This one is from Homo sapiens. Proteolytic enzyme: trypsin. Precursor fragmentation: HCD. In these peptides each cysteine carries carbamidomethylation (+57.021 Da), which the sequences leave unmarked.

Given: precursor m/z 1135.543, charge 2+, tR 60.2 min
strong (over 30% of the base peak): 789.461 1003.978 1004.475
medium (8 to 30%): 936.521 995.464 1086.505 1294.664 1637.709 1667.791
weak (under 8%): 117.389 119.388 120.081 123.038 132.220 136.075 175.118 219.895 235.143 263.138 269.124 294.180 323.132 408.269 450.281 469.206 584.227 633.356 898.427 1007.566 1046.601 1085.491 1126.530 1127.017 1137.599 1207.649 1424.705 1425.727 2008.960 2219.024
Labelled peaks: y1+ +R at 175.118; y3+ +FK at 450.281; y6+ +PLE at 789.461; y7+ +F at 936.521; y8+ +A at 1007.566; y10+ +AE at 1207.649; y11+ +S at 1294.664; y14+ +EDE at 1667.791; y16++ +GA at 898.427; y18++ +PN at 1003.978; b2+ +VY at 263.138; y18-NH3++ at 995.464; a2+ at 235.143; prec-NH3++ at 1126.530; PNG internal at 269.124; PNGAE internal at 469.206; PNGAED internal at 584.227; immonium F at 120.081; immonium Y at 136.075; y18++ iso1 at 1004.475
Candidates:
  VYPNGAEDESAEAFPLEFKR at M+1 (probable, 90%)
Mods: none | Calculated monoisotopic mass: 2268.0699 Da | Matched intensity: 80% | Cleavages seen: 10 of 19 | From protein: Pro-opiomelanocortin (POMC, P01189) | Protein positions: 159-178 | Observed mass: 2269.071 Da (M+1 peak) | Stretches of unproven order: V1-Y2, P3-N4, G5-A6, E7-E9, A11-E12, P15-E17, F18-K19